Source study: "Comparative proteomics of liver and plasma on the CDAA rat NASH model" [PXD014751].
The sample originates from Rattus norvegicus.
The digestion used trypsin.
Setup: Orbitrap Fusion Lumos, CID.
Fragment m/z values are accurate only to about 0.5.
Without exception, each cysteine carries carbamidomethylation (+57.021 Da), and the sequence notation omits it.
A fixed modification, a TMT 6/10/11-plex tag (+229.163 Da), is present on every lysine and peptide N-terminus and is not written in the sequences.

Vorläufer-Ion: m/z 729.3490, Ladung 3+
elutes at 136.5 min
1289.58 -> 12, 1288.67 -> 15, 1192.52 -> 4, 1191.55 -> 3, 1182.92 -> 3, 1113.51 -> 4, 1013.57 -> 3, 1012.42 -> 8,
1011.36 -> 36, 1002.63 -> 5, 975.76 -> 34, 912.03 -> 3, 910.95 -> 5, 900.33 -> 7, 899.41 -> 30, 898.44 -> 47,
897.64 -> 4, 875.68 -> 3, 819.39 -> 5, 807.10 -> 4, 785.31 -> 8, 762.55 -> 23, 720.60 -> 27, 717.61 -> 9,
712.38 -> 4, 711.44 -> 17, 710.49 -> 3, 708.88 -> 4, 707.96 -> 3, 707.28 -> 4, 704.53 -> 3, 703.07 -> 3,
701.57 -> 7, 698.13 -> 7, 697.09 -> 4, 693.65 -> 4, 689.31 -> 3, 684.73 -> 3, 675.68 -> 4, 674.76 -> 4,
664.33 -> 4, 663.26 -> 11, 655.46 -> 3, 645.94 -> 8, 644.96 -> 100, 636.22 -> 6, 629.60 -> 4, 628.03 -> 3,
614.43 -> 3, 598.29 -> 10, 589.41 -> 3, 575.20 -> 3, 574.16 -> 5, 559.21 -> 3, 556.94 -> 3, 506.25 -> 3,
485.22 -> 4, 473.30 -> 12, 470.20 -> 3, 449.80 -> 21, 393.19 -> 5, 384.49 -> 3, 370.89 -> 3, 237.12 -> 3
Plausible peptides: {"DDNPNLPPFQRPEAEAM[Oxidation]": 0.99}
PTMs: oxidation on M17
Chemical formula: C91[13C]4H145N24[15N]O32S
Calculated mass: 2185.0313 Da
Error: -2.8 ppm
Matched intensity: 62%
Bonds covered: 9 of 16
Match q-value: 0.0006
Source protein: Albumin (Alb, P02770)
Location: 131-147
Observed mass: 2185.025 Da
Residues the ladder does not order: D1-N3, P4-N5, P8-Q10, P12-A14
Annotation:
m/z 237.12: y2
m/z 663.26: y6
m/z 819.39: y7
m/z 1191.55: y10
m/z 1288.67: y11
m/z 644.96: y11^2+
m/z 701.57: y12^2+
m/z 807.10: y14^2+
m/z 574.16: b3
m/z 785.31: b5
m/z 898.44: b6
m/z 449.80: b6^2+
m/z 762.55: b11^2+
m/z 910.95: b14^2+
m/z 975.76: b15^2+
m/z 1011.36: b16^2+
m/z 575.20: b3 M+1
m/z 664.33: y6 M+1
m/z 899.41: b6 M+1
m/z 1289.58: y11 M+1